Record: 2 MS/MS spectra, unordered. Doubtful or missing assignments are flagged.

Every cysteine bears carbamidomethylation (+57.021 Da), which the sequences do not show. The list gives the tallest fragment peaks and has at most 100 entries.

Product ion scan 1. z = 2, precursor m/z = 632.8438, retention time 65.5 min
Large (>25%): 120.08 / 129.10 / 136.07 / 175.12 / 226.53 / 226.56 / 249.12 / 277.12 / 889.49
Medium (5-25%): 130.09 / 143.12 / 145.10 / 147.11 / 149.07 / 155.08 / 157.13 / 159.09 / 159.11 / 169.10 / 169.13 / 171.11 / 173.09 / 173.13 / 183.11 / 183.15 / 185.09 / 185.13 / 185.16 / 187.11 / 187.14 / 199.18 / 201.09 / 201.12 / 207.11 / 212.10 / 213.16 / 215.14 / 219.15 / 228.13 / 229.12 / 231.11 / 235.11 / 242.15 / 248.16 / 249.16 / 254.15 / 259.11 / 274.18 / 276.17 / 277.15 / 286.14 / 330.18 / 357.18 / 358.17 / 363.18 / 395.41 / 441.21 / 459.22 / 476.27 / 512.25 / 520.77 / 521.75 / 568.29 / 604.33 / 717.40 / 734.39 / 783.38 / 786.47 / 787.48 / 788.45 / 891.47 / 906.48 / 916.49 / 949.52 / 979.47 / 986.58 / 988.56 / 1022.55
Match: EFVTALQLDTK, more likely than not, 65%; alternatively EFVTAIQLDTK, less likely, 30%
The I/L forms fit the peaks equally well.
Identified fragments, taking the likeliest candidate:
imm(F) 120.08
y1-H2O 129.10
y1-NH3 130.09
y1 147.11
y2 248.16
a2 249.12
b2-H2O 259.11
b2 277.12
QLD internal 357.18
b3-H2O 358.17
y3 363.18
b4-H2O 459.22
y4 476.27
y5 604.33
y6 717.40
y7 788.45
y8 889.49
y9 988.56

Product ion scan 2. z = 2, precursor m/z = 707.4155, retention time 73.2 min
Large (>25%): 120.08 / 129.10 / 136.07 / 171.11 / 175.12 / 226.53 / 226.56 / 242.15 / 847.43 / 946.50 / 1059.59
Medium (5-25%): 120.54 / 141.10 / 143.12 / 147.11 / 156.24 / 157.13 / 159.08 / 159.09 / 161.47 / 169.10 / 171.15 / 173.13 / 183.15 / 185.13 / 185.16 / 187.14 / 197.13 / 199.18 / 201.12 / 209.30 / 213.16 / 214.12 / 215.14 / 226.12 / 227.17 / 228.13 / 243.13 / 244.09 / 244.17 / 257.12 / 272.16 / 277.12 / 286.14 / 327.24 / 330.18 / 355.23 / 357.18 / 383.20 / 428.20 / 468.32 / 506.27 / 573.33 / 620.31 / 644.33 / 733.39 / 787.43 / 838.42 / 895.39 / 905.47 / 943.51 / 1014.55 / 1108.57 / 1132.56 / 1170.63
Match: IGAILVNINPAYR, about even, 50%; alternatively LGAILVNINPAYR, about even, 50%
The I/L forms fit the peaks equally well.
Identified fragments, taking the likeliest candidate:
imm(Y) 136.07
a2 143.12
b2 171.11
y1 175.12
b3 242.15
a4 327.24
b4 355.23
b5 468.32
y4 506.27
y5 620.31
y6 733.39
y7 847.43
y8 946.50
y9 1059.59

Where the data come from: Proteins run on SDS-PAGE (short or long migration), excised from a single band, with or without cysteine reduction/alkylation, trypsin digestion; Orbitrap Exploris 480 data-dependent acquisition. Sample details: material: tomb wall material. Protease: trypsin. Data were collected on Orbitrap Exploris 480.